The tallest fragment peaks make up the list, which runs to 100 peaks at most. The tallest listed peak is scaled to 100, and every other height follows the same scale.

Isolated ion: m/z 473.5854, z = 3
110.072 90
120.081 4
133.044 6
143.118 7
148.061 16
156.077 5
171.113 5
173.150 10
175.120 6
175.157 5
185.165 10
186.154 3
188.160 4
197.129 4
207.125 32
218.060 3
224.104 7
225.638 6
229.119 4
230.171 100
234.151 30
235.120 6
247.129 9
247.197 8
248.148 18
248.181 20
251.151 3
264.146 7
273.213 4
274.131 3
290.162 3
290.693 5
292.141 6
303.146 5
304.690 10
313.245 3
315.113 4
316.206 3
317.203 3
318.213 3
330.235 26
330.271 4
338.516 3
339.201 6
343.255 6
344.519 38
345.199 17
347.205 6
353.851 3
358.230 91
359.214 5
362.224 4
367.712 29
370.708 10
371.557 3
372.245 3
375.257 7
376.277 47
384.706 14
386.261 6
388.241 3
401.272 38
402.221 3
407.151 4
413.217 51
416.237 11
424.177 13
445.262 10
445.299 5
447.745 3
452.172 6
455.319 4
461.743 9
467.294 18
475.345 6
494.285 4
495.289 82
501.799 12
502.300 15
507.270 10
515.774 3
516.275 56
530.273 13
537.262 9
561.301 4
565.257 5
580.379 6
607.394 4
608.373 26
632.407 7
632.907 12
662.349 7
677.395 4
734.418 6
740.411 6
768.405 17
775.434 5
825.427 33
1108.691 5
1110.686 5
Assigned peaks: y1 (376.277) | b2 (495.289) | b2²⁺ (248.148) | b3 (608.373) | b3²⁺ (304.690) | y2-H3PO4 (445.299) | a2 (467.294) | a3 (580.379) | H immonium (110.072) | whole tag (230.171)
Sequence: [+229.1629]-HQIMHS[+79.9663]K[+229.1629]
Reliability: high, 85%
Other possibilities: [+229.1629]-QHIMHS[+79.9663]K[+229.1629] (very low, 10%)
The peaks leave doubt about the order of one residue pair.
Chemical formula: C53[13C]8H102N15[15N]2O17PS | Precursor mass error: +2.6 ppm | Explained intensity: 30% | Residues the ladder does not order: H1-Q2, M4-S6

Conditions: Taxon: Mus musculus. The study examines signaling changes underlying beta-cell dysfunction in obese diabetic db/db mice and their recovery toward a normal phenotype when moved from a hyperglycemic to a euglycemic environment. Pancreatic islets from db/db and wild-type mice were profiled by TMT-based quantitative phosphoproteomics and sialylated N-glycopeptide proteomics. The sample: strain: C57BL/6J; material: pancreatic islets.